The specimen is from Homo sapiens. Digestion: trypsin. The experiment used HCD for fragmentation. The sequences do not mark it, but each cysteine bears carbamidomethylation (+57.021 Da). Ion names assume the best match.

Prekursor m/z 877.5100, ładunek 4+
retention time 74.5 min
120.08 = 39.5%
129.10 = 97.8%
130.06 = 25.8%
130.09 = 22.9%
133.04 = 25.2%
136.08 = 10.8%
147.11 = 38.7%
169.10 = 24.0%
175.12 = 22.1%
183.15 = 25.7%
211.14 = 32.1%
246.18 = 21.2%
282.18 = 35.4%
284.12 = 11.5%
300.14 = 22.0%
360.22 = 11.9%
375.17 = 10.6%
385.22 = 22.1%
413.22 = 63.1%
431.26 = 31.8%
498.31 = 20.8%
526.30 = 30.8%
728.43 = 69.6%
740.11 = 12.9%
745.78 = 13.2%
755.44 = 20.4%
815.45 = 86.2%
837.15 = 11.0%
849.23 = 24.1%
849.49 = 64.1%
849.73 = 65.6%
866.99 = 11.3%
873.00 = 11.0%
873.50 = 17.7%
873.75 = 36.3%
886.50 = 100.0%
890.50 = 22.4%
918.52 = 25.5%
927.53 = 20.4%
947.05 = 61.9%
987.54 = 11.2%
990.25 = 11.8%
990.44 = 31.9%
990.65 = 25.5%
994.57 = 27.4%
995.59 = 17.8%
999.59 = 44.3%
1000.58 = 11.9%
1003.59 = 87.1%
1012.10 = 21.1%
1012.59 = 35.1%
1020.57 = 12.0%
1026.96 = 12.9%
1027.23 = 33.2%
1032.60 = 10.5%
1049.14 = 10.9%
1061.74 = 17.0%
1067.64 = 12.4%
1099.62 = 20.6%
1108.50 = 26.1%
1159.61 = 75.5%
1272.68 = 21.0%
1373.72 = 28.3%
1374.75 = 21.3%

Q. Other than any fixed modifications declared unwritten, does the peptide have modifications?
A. No, there is none to report.

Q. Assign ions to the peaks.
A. 147.11 y1 +K, 246.18 y2 +V, 360.22 y3 +N, 431.26 y4 +A, 728.43 y7 +PTV, 815.45 y8 +S, 886.50 y9 +A, 999.59 y10 +L, 1159.61 y11 +C, 1272.68 y12 +L, 994.57 y28+++, 1099.62 y31+++ +AMI, 211.14 b2 +LP, 282.18 b3 +A, 413.22 b4 +M, 526.30 b5 +I, 755.44 b7 +TK, 890.50 b17++, 947.05 b18++ +I, 1003.59 b19++ +L, 1067.64 b20++ +K, 745.78 b21+++ +T, 129.10 y1-H2O, 130.09 y1-NH3, 183.15 a2, 385.22 a4, 498.31 a5, 873.00 prec-H2O++++, 169.10 internal PA, 300.14 internal PAM, 375.17 internal TLC, 133.04 Imm-C(cam)

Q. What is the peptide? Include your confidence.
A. LPAMITKTPAQLRSVATILKTLCLASPTVANVK [near certain]